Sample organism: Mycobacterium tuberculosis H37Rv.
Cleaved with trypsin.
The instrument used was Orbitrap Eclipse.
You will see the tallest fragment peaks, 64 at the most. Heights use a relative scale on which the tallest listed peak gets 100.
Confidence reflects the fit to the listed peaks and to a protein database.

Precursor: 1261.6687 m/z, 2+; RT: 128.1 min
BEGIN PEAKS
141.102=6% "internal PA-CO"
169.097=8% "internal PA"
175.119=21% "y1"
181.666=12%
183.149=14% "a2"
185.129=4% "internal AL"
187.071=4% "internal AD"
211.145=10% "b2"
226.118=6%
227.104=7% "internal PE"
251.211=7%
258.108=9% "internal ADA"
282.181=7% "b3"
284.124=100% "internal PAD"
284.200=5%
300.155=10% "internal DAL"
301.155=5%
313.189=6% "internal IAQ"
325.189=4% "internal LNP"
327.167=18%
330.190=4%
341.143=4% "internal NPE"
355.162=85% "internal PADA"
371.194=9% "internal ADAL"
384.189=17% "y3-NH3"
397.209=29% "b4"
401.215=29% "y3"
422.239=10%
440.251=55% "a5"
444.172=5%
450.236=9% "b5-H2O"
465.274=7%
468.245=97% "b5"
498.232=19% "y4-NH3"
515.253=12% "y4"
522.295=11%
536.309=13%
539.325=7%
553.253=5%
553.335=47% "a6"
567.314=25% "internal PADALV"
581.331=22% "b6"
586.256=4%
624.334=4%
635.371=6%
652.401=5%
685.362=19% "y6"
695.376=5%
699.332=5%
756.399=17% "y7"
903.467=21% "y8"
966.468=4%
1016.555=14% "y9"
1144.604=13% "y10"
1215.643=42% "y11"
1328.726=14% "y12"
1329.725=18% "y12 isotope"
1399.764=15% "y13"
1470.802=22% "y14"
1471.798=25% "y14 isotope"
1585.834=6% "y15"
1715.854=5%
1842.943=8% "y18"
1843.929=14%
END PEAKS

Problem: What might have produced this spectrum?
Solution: LPADALVGAEDAAIAQLFAGLNPER
Chance of being right: 99%

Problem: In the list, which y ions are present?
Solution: y1, y3, y4, y6, y7, y8, y9, y10, y11, y12, y13, y14, y15 and y18.